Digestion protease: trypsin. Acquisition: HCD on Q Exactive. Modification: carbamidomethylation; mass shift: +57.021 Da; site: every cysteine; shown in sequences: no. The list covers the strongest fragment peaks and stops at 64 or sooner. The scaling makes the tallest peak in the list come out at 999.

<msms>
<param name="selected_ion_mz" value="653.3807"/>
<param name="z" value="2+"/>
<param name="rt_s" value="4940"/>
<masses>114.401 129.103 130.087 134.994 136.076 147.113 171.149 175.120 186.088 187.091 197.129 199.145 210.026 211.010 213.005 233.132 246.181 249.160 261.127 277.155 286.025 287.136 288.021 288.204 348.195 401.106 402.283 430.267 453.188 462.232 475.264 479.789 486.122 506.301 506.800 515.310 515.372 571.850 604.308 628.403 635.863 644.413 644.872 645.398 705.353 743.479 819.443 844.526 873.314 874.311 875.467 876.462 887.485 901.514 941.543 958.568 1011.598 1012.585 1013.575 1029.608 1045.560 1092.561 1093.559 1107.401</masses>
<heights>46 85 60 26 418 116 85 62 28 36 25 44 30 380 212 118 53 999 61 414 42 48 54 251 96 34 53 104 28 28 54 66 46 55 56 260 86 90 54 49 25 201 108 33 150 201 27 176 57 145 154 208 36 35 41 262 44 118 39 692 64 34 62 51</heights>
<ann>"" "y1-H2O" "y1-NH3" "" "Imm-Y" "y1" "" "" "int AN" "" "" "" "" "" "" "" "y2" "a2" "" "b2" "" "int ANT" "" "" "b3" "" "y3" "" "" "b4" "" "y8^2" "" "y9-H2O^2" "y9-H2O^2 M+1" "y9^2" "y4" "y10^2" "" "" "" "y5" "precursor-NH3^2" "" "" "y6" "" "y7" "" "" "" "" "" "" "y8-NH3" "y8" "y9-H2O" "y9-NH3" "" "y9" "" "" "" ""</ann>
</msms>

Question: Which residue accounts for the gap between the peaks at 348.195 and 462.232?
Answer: That is a gap of 114.037, so it matches asparagine (N) (residue mass 114.043).

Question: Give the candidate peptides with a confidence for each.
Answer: {"YIANTVELRVK": "99%"}